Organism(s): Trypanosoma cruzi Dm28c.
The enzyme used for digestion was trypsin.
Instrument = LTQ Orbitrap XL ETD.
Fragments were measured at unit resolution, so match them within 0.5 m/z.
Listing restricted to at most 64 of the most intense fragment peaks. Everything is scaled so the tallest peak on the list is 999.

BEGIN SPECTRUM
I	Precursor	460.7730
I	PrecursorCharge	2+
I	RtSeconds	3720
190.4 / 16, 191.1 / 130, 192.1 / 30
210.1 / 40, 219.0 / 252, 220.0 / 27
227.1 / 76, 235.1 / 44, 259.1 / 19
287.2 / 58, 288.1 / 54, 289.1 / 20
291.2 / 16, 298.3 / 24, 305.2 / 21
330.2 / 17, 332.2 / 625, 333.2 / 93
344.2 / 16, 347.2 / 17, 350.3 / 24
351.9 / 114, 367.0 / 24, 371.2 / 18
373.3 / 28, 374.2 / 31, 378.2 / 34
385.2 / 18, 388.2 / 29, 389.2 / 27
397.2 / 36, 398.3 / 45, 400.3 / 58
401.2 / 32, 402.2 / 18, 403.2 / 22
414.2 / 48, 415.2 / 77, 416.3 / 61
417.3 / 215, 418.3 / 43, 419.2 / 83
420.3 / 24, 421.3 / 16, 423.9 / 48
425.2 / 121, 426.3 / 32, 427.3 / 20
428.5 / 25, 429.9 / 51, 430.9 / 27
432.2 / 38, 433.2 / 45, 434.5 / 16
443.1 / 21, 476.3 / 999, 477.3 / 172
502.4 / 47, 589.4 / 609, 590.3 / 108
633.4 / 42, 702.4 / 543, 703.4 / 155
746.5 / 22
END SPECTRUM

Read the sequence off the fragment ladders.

Precursor record: m/z 460.7730 | charge 2+ | neutral mass 919.531 Da.

The y ladder begins at 19.018 (water plus a proton) and is read from the C-terminus:
y? 419.2: +400.2 = an unread stretch
y? 476.3: +57.1 = G
y? 589.4: +113.1 = L/I
y? 702.4: +113.0 = L/I
Remainder from the last y ion to MH+: 218.1 = a gap, perhaps A + F, or A + M(+15.99), or M + S

b series | from N-terminus | start H+ (1.007):
b2 219.0: +218.0 = a gap, perhaps A + F, or A + M(+15.99), or M + S
b3 332.2: +113.2 = L/I
b5 502.4: +170.2 = a gap, perhaps A + V, or G + L/I
b6 633.4: +131.0 = M
b7 746.5: +113.1 = L/I
Interval from the last b ion to the full peptide (MH+ less H2O): 156.0 = R

Reading, N- to C-terminus: [218.0 Da]LLGMLR (unresolved stretches are given as masses). I and L are not distinguished.

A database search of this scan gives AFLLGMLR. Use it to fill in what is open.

AF accounts for the 218.0 gap (calc. 218.106).
The peptide's calculated mass is 919.531 Da.

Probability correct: 99%
Assignments:
191.1,a2
219.0,b2
332.2,b3
351.9,y6^2+
417.3,a4
419.2,y3
420.3,y3 isotope
425.2,y7^2+
476.3,y4
477.3,y4 isotope
502.4,b5
589.4,y5
590.3,y5 isotope
633.4,b6
702.4,y6
703.4,y6 isotope
746.5,b7